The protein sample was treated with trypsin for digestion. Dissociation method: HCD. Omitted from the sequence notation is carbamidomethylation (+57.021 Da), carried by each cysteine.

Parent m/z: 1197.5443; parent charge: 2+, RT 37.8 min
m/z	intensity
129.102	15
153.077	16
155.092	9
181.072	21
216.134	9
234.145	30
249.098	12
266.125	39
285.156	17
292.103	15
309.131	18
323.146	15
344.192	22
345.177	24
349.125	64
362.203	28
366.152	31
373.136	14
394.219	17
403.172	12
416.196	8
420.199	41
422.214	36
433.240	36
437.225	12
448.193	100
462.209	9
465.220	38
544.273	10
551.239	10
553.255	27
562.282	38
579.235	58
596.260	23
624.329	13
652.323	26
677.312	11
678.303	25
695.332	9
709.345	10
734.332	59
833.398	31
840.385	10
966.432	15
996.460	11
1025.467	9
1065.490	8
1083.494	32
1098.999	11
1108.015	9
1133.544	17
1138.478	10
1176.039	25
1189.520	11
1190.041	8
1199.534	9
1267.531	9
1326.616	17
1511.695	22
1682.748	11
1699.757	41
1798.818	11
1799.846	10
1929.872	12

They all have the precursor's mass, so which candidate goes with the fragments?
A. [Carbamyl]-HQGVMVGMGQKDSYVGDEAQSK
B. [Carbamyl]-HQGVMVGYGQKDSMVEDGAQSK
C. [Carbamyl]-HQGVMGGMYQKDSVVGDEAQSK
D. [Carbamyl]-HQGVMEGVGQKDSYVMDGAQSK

Best fit: A

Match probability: 99%
Assignments:
ion	m/z
y2	234.145
y3	362.203
y4	433.240
y5	562.282
y6	677.312
y7	734.332
y8	833.398
y9	996.460
y10	1083.494
y12	1326.616
y14	1511.695
y16	1699.757
y17	1798.818
y18	1929.872
b1	181.072
b2	309.131
b3	366.152
b4	465.220
b5	596.260
b6	695.332
y1-H2O	129.102
y2-H2O	216.134
y3-H2O	344.192
y3-NH3	345.177
y5-H2O	544.273
y10-H2O	1065.490
y21-NH3(2+)	1098.999
b2-NH3	292.103
b3-NH3	349.125
b4-NH3	448.193
b5-NH3	579.235
b6-NH3	678.303
a1	153.077
a4	437.225
int(QGV)	285.156
int(GDEA)	373.136
int(QGVM)	416.196